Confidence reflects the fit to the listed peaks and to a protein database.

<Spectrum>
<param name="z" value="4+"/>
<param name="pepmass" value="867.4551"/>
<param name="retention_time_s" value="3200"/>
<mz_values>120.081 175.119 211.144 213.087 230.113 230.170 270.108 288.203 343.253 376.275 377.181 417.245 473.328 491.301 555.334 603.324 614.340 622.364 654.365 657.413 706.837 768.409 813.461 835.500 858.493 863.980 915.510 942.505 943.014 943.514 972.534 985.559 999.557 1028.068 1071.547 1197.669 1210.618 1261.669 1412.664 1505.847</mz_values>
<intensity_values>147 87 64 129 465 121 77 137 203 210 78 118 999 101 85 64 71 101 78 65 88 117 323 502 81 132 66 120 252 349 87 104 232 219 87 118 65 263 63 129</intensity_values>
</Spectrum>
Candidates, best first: {"[TMT6plex]-GLTGVLESTRPASLDTGLGPDEEEPLWEIR": "90%"}
Formula: C149[13C]4H245N38[15N]O52
Share of listed intensity explained: 56%
Bonds covered: 13 of 29
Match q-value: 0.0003
Protein match: FAD-binding protein (DQK91_00165, A0A6P1ZKQ7)
Taxon: Oceanidesulfovibrio marinus
Residues the ladder does not order: G1-V5, L6-R10, P11-D15, T16-G17, P20-E22, P25-L26
Assigned peaks: 473.33 is a3; 943.51 is b17^2 isotope; 813.46 is y6; 943.01 is b17^2; 999.56 is b18^2; 1028.07 is b19^2; 288.20 is y2; 863.98 is b15^2; 213.09 is internal PD; 230.17 is intact tag; 942.51 is y7; 417.25 is y3; 622.36 is b10^2; 706.84 is y11^2; 175.12 is y1; 1071.55 is y8; 270.11 is internal GPD; 657.41 is b5; 603.32 is y4; 211.14 is internal PL; 1412.66 is y11
Likely interfering peptide: [TMT6plex]-VIDGPFGGFNGVVEDVNYDK[TMT6plex], charge 3, m/z 867.12; its peaks: 376.28 is y1; 491.30 is y2; 654.37 is y3; 768.41 is y4; 858.49 is b6; 915.51 is b7; 972.53 is b8; 1210.62 is y8

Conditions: The sample was prepared from Oceanidesulfovibrio marinus. Recorded for this sample: run type: fraction series; strain: CS1; material: cells. The digest was prepared with trypsin. Fragment spectra were generated by HCD and measured on Q Exactive Plus.